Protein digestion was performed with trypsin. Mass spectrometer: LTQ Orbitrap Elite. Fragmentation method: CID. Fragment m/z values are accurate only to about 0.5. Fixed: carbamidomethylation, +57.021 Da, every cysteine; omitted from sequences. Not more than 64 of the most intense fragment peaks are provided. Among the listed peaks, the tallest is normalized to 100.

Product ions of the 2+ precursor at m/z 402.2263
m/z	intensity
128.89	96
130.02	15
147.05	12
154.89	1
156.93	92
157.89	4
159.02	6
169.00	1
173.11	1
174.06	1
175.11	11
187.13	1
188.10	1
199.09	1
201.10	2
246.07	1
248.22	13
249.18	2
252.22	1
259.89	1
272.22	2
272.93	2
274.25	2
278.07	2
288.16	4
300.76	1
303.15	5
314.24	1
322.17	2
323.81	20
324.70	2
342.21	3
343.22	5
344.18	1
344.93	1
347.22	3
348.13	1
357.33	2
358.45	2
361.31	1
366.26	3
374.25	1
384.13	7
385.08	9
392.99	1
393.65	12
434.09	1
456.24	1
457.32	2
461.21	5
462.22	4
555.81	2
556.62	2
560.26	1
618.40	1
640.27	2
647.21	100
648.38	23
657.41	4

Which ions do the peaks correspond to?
{"y1": 147.05, "y2": 248.22, "y3": 347.22, "y4": 461.21, "y5": 647.21, "b2": 156.93, "b3": 343.22, "b4": 457.32, "b6": 657.41, "a2 or y1-H2O": 128.89, "immonium W": 159.02, "y5 M+1": 648.38}

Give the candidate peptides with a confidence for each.
GVWNVTK
Match probability: 0.99

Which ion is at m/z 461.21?
For m/z 461.21, the assignment is y4: the last 4 residues (NVTK), charge 1+.

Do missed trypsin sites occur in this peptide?
Zero missed sites.

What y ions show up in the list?
y1, y2, y3, y4 and y5.

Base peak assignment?
Ion y5 is the peak at m/z 647.21: the last 5 residues (WNVTK), charge 1+.